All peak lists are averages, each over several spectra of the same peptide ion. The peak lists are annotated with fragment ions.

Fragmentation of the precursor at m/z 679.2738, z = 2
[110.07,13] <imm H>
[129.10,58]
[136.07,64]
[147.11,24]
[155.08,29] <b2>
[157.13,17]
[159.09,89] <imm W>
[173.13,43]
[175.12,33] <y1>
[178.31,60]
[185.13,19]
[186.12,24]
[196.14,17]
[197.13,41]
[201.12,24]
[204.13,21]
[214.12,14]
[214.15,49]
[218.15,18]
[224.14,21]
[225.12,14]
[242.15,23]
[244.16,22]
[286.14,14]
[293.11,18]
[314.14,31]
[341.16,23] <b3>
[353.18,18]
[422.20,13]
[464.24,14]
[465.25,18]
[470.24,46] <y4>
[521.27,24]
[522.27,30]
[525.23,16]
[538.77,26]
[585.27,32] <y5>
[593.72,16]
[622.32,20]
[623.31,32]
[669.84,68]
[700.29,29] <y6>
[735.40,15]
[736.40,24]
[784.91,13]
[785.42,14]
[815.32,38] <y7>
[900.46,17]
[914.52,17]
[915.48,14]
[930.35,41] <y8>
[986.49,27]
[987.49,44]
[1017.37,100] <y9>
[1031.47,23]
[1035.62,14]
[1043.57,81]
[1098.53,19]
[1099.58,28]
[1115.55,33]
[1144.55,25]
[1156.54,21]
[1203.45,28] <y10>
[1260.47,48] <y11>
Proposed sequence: PGWSDDDDSAHR
Reliability: near certain
Formula: C55H76N18O23 | Calculated mass: 1356.5331 Da | Taxon: Escherichia coli | Order not fixed by the main ion series: S9-H11

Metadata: Organism: Escherichia coli. Fragmentation = HCD.